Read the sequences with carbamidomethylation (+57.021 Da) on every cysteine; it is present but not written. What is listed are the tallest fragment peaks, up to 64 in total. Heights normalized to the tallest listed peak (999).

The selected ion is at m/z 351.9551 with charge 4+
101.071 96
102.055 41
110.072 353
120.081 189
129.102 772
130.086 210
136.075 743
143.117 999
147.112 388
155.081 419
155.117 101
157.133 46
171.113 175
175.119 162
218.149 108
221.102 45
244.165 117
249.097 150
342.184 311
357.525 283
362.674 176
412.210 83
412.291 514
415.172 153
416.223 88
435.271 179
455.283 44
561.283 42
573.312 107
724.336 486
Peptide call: KVLAVAVYNHYK (very likely, 90%)
Mods: none; Precursor error: -0.9 ppm; Explained intensity: 52%; Measured neutral mass: 1403.791 Da; Order not fixed by the main ion series: K1-A4, V5-A6, N9-Y11
Peak annotations: imm. H (110.072) | y1-H2O (129.102) | y1-NH3 (130.086) | imm. Y (136.075) | y1 (147.112) | y5²⁺ (362.674) | y6²⁺ (412.210) | b4 (412.291) | int(YNH) (415.172) | y4 (561.283) | y5 (724.336)

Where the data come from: Sample: Pseudomonas putida KT2440. Digestion of the proteins employed trypsin. Which instrument? LTQ Orbitrap XL.